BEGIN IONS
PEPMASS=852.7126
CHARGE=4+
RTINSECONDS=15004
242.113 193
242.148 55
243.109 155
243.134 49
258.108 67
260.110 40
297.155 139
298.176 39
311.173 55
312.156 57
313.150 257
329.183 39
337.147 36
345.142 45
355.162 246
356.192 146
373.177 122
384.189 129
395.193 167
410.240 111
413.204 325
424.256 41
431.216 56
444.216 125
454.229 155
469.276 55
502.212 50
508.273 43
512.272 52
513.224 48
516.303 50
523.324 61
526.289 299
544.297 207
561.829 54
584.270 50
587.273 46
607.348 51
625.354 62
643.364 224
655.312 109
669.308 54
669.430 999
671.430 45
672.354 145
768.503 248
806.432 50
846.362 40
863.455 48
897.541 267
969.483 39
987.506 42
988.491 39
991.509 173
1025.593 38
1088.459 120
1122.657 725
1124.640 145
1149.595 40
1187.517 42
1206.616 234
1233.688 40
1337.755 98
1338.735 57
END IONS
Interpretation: DLTTLVSQELEC[Carbamidomethyl]VNQIIISQPQEVPAQLLK selected as M+1
Estimated probability: 0.85
Close rivals: anything else, 0.15
Bond coverage: 10 of 29 | Source protein: Microtubule-actin cross-linking factor 1, isoforms 1/2/3/4/5 (MACF1, Q9UPN3) | Organism: Homo sapiens | Order not fixed by the main ion series: D1-T4, S7-E9, L10-I18, S19-Q20, P25-K30
Interpreted peaks: 669.430 (y6), 768.503 (y7), 897.541 (y8), 1025.593 (y9), 1122.657 (y10), 561.829 (y10++), 1337.755 (y12), 431.216 (b4), 544.297 (b5), 643.364 (b6), 987.506 (b9), 1233.688 (y11-NH3), 312.156 (b3-H2O), 413.204 (b4-H2O), 526.289 (b5-H2O), 625.354 (b6-H2O), 969.483 (b9-H2O), 516.303 (a5), 242.148 (internal-QI), 243.109 (internal-NQ), 243.134 (internal-EL), 258.108 (internal-QE), 297.155 (internal-PAQ), 311.173 (internal-ISQ-H2O), 313.150 (internal-SQP), 329.183 (internal-ISQ), 345.142 (internal-SQE), 355.162 (internal-PQE), 356.192 (internal-NQI), 410.240 (internal-PAQL), 454.229 (internal-PQEV), 469.276 (internal-NQII), 502.212 (internal-C[Carbamidomethyl]VNQ), 523.324 (internal-PAQLL)

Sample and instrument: Species: Homo sapiens. The protease here was trypsin. Spectra were acquired by HCD fragmentation.